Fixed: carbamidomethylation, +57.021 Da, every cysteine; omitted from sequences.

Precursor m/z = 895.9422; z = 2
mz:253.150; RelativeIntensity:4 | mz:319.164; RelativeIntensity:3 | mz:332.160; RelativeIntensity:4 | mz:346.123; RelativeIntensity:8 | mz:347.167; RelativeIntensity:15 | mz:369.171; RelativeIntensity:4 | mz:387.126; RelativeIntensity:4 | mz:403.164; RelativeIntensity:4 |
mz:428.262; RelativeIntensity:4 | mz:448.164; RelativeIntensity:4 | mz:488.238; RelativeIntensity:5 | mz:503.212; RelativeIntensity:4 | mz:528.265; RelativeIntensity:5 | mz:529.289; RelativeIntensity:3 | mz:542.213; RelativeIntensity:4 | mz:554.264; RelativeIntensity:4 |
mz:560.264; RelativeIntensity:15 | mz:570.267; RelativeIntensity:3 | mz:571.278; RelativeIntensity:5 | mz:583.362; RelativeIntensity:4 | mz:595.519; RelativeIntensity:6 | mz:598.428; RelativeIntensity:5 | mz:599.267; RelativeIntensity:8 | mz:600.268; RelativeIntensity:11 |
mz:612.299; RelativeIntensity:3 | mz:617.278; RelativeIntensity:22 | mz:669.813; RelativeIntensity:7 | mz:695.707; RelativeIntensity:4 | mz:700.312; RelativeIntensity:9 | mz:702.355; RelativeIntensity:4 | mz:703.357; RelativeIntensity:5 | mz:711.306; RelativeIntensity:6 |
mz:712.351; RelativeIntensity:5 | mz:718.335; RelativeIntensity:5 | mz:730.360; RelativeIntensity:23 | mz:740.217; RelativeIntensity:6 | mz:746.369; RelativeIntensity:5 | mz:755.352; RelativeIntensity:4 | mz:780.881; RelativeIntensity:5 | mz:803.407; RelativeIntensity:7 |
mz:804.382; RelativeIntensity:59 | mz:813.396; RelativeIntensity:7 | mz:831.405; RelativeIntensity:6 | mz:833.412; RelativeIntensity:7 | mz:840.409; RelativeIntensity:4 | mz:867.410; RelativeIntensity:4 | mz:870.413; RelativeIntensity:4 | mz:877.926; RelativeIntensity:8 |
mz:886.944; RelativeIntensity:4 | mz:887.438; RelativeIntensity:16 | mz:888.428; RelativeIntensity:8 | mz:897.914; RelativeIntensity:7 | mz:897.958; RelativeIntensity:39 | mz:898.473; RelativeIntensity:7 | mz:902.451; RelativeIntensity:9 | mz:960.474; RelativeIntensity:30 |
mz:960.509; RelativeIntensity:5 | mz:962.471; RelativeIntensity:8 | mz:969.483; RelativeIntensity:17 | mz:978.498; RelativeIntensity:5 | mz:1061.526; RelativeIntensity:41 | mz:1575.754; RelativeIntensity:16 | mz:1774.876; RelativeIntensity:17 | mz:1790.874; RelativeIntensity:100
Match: ITTEDGITGVGDATLN(+0.98)GR
Confidence: 80%
Next best: none
Precursor neutral mass: 1789.870 Da
Peak identities: 347.167: y3, 804.382: y8, 960.474: y10, 1061.526: y11, 560.264: b5, 617.278: b6, 730.360: b7, 831.405: b8, 888.428: b9, 599.267: b6-H2O, 712.351: b7-H2O, 813.396: b8-H2O, 870.413: b9-H2O, 969.483: b10-H2O, 886.944: precursor-H2O 2+, 887.438: precursor-NH3 2+, 1790.874: precursor, 346.123: int(TED)

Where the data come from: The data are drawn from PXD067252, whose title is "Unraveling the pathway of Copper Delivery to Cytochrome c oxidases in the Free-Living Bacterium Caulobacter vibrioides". The sample material stems from Caulobacter vibrioides NA1000. Protease: trypsin. The peptides were measured on timsTOF Pro.